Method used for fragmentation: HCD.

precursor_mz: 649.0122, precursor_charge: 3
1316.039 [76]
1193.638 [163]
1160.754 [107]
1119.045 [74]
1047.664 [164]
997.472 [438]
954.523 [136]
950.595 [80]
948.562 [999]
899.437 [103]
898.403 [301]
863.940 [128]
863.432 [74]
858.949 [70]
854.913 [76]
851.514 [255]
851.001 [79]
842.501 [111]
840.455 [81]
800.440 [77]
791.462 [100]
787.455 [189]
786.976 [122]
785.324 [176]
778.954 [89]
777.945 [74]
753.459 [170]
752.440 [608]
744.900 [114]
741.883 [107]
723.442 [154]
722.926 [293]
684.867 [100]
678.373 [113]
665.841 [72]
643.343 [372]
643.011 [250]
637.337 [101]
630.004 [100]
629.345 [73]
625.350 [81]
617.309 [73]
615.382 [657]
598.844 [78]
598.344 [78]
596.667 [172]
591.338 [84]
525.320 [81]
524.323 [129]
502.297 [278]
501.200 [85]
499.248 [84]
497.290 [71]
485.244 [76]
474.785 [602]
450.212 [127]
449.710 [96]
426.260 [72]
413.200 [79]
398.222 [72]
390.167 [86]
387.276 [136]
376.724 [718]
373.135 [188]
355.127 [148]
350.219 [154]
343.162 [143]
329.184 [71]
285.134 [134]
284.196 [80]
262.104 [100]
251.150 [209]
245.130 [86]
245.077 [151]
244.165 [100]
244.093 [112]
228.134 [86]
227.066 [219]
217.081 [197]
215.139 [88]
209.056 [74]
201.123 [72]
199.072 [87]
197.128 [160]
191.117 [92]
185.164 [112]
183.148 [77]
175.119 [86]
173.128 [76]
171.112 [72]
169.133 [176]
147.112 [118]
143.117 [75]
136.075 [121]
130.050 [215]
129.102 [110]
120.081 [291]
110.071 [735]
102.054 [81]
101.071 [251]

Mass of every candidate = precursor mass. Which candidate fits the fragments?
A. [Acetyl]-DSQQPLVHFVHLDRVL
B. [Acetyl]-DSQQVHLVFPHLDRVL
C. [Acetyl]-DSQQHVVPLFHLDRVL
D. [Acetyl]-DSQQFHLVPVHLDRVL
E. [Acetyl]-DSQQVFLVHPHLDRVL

Best fit: D

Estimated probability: 0.99
Fragment ions: 101.071 = imm Q; 110.071 = imm H; 120.081 = imm F; 130.050 = a1; 169.133 = internal-VP-CO; 197.128 = internal-VP; 217.081 = a2; 227.066 = b2-H2O; 245.077 = b2; 251.150 = internal-HL; 285.134 = internal-FH; 350.219 = internal-HLV; 355.127 = b3-H2O; 373.135 = b3; 376.724 = y6++; 387.276 = y3; 398.222 = internal-FHL; 426.260 = y7++; 449.710 = b7++; 474.785 = y8++; 497.290 = internal-FHLV; 499.248 = b8++; 501.200 = b4; 502.297 = y4; 524.323 = y9++; 596.667 = y15+++; 598.344 = y5-NH3; 615.382 = y5; 643.011 = p-H2O+++; 643.343 = p-NH3+++; 665.841 = b11++; 722.926 = y12++; 752.440 = y6; 777.945 = y13-H2O++; 785.324 = b6; 851.514 = y7; 898.403 = b7; 948.562 = y8; 997.472 = b8